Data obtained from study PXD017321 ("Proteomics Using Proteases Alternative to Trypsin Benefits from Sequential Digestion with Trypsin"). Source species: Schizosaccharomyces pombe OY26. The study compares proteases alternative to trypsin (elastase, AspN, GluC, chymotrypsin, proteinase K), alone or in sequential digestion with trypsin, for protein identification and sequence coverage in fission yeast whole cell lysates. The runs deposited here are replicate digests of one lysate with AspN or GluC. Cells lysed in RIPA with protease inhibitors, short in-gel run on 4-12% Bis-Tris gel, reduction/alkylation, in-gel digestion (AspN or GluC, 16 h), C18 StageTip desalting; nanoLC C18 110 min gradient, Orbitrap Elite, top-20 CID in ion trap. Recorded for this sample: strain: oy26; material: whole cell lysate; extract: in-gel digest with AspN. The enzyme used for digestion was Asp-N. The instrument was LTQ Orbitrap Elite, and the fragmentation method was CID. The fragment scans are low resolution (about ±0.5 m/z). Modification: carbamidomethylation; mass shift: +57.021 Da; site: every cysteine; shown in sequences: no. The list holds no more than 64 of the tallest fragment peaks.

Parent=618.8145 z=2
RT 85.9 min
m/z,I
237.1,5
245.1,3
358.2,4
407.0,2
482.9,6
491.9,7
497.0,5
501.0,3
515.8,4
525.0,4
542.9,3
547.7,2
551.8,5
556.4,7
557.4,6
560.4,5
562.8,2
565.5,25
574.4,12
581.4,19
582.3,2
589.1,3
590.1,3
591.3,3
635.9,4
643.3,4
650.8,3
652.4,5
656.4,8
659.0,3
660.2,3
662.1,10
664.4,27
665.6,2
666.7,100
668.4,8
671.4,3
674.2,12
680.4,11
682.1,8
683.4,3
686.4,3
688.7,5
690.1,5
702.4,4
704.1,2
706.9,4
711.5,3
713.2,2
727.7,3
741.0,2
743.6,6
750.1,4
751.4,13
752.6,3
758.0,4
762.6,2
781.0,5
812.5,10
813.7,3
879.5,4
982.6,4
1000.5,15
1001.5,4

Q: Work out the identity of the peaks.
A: y2 +FA 237.1 | y5 +RST 581.4 | y6 +V 680.4 | y7 +A 751.4 | y8 +Q 879.5 | b2 +DE 245.1 | b3 +L 358.2 | b6 +QAV 656.4 | b7 +R 812.5 | b9 +ST 1000.5 | b10++ +F 574.4 | b9-H2O 982.6 | b10-H2O++ 565.5 | y5 isotope 582.3 | y7 isotope 752.6 | b7 isotope 813.7 | b9 isotope 1001.5

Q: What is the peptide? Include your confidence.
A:
  DELQAVRSTFA [0.99]

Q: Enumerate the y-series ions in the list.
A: y2, y5, y6, y7 and y8.

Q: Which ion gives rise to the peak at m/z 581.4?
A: m/z 581.4 represents y5, namely the last 5 residues (RSTFA), charge 1+.

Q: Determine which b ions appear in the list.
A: b2, b3, b6, b7, b9 and b10.